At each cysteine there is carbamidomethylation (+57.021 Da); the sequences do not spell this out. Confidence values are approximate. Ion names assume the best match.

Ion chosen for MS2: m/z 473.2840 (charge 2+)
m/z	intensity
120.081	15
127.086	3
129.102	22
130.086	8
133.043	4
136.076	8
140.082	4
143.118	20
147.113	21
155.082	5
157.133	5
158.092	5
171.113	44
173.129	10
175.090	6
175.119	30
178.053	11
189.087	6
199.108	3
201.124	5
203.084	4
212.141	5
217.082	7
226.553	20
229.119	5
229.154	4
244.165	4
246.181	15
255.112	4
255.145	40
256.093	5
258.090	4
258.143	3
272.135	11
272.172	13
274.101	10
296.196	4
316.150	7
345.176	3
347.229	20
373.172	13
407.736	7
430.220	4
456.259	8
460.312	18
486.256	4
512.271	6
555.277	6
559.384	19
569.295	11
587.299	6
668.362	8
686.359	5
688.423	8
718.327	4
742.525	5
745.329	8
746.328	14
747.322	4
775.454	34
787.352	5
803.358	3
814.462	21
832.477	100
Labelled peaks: y8 (832.48) | b2 (171.11) | y7 (775.45) | y1-H2O (129.10) | y1 (147.11) | y8-H2O (814.46) | a2 (143.12) | y3 (347.23) | y5 (559.38) | y4 (460.31) | y2 (246.18) | int GSEV (373.17) | int TV-CO (173.13) | int GSE (274.10) | y1-NH3 (130.09) | y6 (688.42) | int SE (217.08) | int SEV (316.15) | y8-H2O²⁺ (407.74) | int SE-CO (189.09) | int GSE-H2O (256.09) | int TV (201.12) | int EV (229.12) | b5 (486.26) | y2-NH3 (229.15) | b3 (258.14)
Likeliest peptide: IGSEVLTVK
Conf.: very high
Elemental formula: C42H76N10O14
Calculated monoisotopic mass: 944.5542 Da
Error: -0.8 ppm
Intensity explained: 59%
Bonds covered: 8 of 8
Neutral mass: 944.553 Da

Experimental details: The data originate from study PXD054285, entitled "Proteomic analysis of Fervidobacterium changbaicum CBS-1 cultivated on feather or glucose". This one is from Fervidobacterium changbaicum. The sample: strain: CBS-1; genome: CP026721. Digestion of the proteins employed trypsin. Instrument of acquisition: Orbitrap Exploris 480.